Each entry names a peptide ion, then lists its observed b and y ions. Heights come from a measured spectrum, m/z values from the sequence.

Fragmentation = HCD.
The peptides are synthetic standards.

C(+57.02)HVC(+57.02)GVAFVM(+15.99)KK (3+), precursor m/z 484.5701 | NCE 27
147.113 | 5 (y1)
261.159 | 6 (y4 2+)
275.208 | 7 (y2)
279.102 | 3 (b4 2+)
298.097 | 24 (b2)
307.612 | 15 (b5 2+)
334.694 | 37 (y5 2+)
357.147 | 12 (b6 2+)
370.212 | 54 (y6 2+)
392.665 | 8 (b7 2+)
397.165 | 15 (b3)
419.746 | 4 (y7 2+)
422.243 | 20 (y3)
448.257 | 2 (y8 2+)
466.199 | 4 (b8 2+)
521.312 | 49 (y4)
528.272 | 14 (y9 2+)
557.196 | 15 (b4)
577.807 | 26 (y10 2+)
614.217 | 100 (b5)
646.336 | 10 (y11 2+)
668.380 | 72 (y5)
713.286 | 68 (b6)
739.417 | 86 (y6)
784.323 | 39 (b7)
838.486 | 2 (y7)
895.507 | 4 (y8)
931.391 | 6 (b8)

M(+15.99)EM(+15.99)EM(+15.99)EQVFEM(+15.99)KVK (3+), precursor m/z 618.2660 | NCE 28
147.113 | 28 (y1)
246.181 | 7 (y2)
261.159 | 7 (y4 2+)
277.085 | 21 (b2)
374.276 | 7 (y3)
399.215 | 45 (y6 2+)
448.749 | 14 (y7 2+)
512.778 | 7 (y8 2+)
521.312 | 14 (y4)
553.163 | 10 (b4)
577.300 | 10 (y9 2+)
650.354 | 38 (y5)
650.817 | 17 (y10 2+)
700.199 | 21 (b5)
715.339 | 28 (y11 2+)
788.856 | 45 (y12 2+)
797.423 | 100 (y6)
829.241 | 17 (b6)
853.378 | 28 (y13 2+)
896.491 | 41 (y7)
957.300 | 21 (b7)
1056.368 | 7 (b8)

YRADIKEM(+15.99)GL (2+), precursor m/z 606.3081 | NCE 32
132.102 | 7 (y1)
189.123 | 14 (y2)
320.172 | 10 (b2)
336.159 | 24 (y3)
438.732 | 34 (b7 2+)
465.201 | 3 (y4)
506.236 | 100 (b4)
512.250 | 28 (b8 2+)
540.761 | 17 (b9 2+)
593.296 | 14 (y5)
619.320 | 59 (b5)
706.380 | 10 (y6)
747.415 | 76 (b6)
876.457 | 52 (b7)
892.444 | 7 (y8)

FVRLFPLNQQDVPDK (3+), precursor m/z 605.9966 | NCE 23
147.113 | 8 (y1)
262.140 | 4 (y2)
332.202 | 12 (b5 2+)
359.193 | 100 (y3)
380.729 | 80 (b6 2+)
403.245 | 8 (b3)
415.206 | 12 (y7 2+)
437.271 | 20 (b7 2+)
458.261 | 16 (y4)
472.228 | 28 (y8 2+)
494.292 | 12 (b8 2+)
516.329 | 12 (b4)
558.322 | 24 (b9 2+)
573.288 | 40 (y5)
577.296 | 28 (y10 2+)
622.351 | 8 (b10 2+)
663.398 | 92 (b5)
679.864 | 16 (b11 2+)
701.346 | 40 (y6)
729.399 | 12 (b12 2+)
785.423 | 8 (y13 2+)
829.405 | 32 (y7)
873.535 | 44 (b7)
943.448 | 48 (y8)
987.577 | 20 (b8)

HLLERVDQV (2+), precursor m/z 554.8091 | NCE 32
118.086 | 2 (y1)
246.145 | 1 (y2)
251.150 | 52 (b2)
325.193 | 2 (b5 2+)
364.234 | 3 (b3)
432.240 | 22 (b7 2+)
493.277 | 2 (b4)
496.270 | 13 (b8 2+)
616.341 | 4 (y5)
649.378 | 1 (b5)
745.384 | 14 (y6)
748.446 | 1 (b6)
858.468 | 100 (y7)
863.473 | 6 (b7)
971.552 | 55 (y8)
991.532 | 1 (b8)

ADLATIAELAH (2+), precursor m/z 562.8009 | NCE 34
156.077 | 100 (y1)
187.071 | 30 (b2)
227.114 | 65 (y2)
300.155 | 93 (b3)
327.184 | 3 (y6 2+)
340.198 | 33 (y3)
371.193 | 15 (b4)
377.708 | 1 (y7 2+)
469.241 | 24 (y4)
472.240 | 8 (b5)
540.278 | 76 (y5)
653.362 | 35 (y6)
754.409 | 57 (y7)
825.446 | 32 (y8)
938.531 | 4 (y9)
1053.557 | 1 (y10)

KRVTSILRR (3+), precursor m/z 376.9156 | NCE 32
175.119 | 100 (y1)
222.656 | 4 (y3 2+)
285.203 | 8 (b2)
322.714 | 5 (y5 2+)
331.220 | 4 (y2)
373.238 | 11 (y6 2+)
384.272 | 5 (b3)
422.772 | 42 (y7 2+)
444.304 | 8 (y3)
477.814 | 8 (b8 2+)
572.352 | 7 (b5)
685.436 | 7 (b6)
798.520 | 7 (b7)

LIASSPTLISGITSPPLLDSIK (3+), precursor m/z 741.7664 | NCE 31
147.113 | 13 (y1)
227.175 | 43 (b2)
260.197 | 3 (y2)
298.213 | 37 (b3)
347.229 | 10 (y3)
385.245 | 3 (b4)
393.242 | 7 (y7 2+)
441.768 | 63 (y8 2+)
462.256 | 9 (y4)
472.277 | 4 (b5)
485.284 | 2 (y9 2+)
569.329 | 5 (b6)
575.340 | 10 (y5)
670.377 | 10 (b7)
688.424 | 2 (y6)
783.461 | 15 (b8)
785.477 | 33 (y7)
876.511 | 4 (y17 2+)
882.529 | 100 (y8)
896.545 | 4 (b9)
969.562 | 37 (y9)
983.577 | 2 (b10)
1040.599 | 11 (b11)
1070.609 | 47 (y10)
1153.683 | 1 (b12)
1183.693 | 6 (y11)
1240.715 | 9 (y12)
1327.747 | 16 (y13)
1440.831 | 4 (y14)

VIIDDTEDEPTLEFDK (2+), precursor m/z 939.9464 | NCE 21
213.160 | 55 (b2)
262.140 | 10 (y2)
326.244 | 16 (b3)
409.208 | 22 (y3)
441.271 | 11 (b4)
538.251 | 32 (y4)
556.298 | 12 (b5)
651.335 | 7 (y5)
657.345 | 9 (b6)
786.388 | 10 (b7)
833.870 | 100 (y14 2+)
849.435 | 72 (y7)
890.412 | 7 (y15 2+)
901.415 | 15 (b8)
978.478 | 20 (y8)
1030.458 | 32 (b9)
1093.505 | 34 (y9)
1222.547 | 25 (y10)
1228.558 | 6 (b11)
1323.595 | 36 (y11)
1341.642 | 8 (b12)
1438.622 | 29 (y12)
1470.685 | 7 (b13)
1553.649 | 59 (y13)
1666.733 | 38 (y14)

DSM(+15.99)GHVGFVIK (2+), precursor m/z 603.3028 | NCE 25
147.113 | 80 (y1)
203.066 | 6 (b2)
260.197 | 57 (y2)
350.102 | 13 (b3)
359.265 | 19 (y3)
400.245 | 7 (y7 2+)
407.123 | 8 (b4)
424.174 | 3 (b8 2+)
428.756 | 9 (y8 2+)
473.708 | 11 (b9 2+)
502.273 | 63 (y9 2+)
506.334 | 8 (y4)
530.250 | 2 (b10 2+)
544.182 | 36 (b5)
545.789 | 100 (y10 2+)
563.355 | 68 (y5)
643.250 | 45 (b6)
662.424 | 42 (y6)
700.272 | 8 (b7)
799.482 | 19 (y7)
847.340 | 29 (b8)
856.504 | 50 (y8)
946.409 | 80 (b9)
1003.539 | 3 (y9)
1059.493 | 53 (b10)

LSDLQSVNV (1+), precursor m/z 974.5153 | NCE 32
201.123 | 22 (b2)
232.129 | 15 (y2)
316.150 | 100 (b3)
331.198 | 4 (y3)
429.234 | 29 (b4)
546.288 | 3 (y5)
557.293 | 19 (b5)
644.325 | 16 (b6)
743.393 | 5 (b7)
857.436 | 2 (b8)

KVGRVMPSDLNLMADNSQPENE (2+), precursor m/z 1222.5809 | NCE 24
262.103 | 5 (y2)
441.293 | 2 (b4)
488.199 | 100 (y4)
540.362 | 2 (b5)
616.257 | 7 (y5)
671.402 | 24 (b6)
703.289 | 2 (y6)
756.905 | 2 (b14 2+)
768.455 | 1 (b7)
814.418 | 1 (b15 2+)
817.332 | 17 (y7)
914.956 | 3 (b17 2+)
932.359 | 4 (y8)
970.514 | 34 (b9)
978.985 | 48 (b18 2+)
1003.396 | 7 (y9)
1027.511 | 5 (b19 2+)
1083.598 | 4 (b10)
1092.033 | 22 (b20 2+)
1108.999 | 8 (y20 2+)
1134.437 | 5 (y10)
1149.054 | 28 (b21 2+)
1158.533 | 7 (y21 2+)
1197.641 | 4 (b11)
1247.521 | 2 (y11)
1310.725 | 7 (b12)
1441.765 | 5 (b13)
1474.648 | 3 (y13)
1512.802 | 2 (b14)